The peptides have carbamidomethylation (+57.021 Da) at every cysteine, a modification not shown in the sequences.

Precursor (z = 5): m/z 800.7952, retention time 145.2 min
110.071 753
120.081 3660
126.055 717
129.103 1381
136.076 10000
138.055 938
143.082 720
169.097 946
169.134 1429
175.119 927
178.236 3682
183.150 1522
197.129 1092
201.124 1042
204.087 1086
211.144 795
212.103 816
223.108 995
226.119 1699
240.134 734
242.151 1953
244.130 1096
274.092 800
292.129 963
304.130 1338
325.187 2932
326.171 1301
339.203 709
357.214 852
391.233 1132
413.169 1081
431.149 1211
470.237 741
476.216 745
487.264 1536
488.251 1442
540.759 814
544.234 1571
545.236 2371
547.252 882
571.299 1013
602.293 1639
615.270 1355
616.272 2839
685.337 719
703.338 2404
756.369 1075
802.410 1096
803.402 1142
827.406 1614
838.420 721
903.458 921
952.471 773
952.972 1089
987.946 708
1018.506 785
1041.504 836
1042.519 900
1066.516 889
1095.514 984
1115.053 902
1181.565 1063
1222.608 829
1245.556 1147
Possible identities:
1. (carb)-HPPPVPAEDPAAFSMLAPLDPLGHNYGVYTVTDQSPR, probability 0.40
Measured neutral mass: 3998.940 Da
Interpreted peaks:
Imm-H: 110.071
Imm-F: 120.081
Imm-Y: 136.076
y1: 175.119
int. PAA: 240.134
int. PLD: 326.171
int. PPPV: 391.233
int. PAED: 413.169
y4-NH3: 470.237
y4: 487.264
b10++: 540.759
b5: 571.299
y5: 602.293
b13++: 685.337
y6: 703.338
y7: 802.410
y8: 903.458
y17++: 952.471
y17++ 13C: 952.972
y9: 1066.516
y20++: 1115.053

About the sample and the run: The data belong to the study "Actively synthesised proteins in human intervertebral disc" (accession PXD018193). In terms of species, the sample is from Homo sapiens. Conditions of this sample: material: annulus fibrosus; clinical group: adolescent idiopathic scoliosis (young, non-degenerated); treatment: ex vivo explant culture with heavy arginine and lysine in hypoxia (1% oxygen); time: 7 days; medium: arginine- and lysine-free alpha-MEM with 10% dialysed FBS, Arg6 and Lys4. Proteins were cut into peptides with trypsin. Recorded with HCD fragmentation (instrument: Orbitrap Fusion Lumos).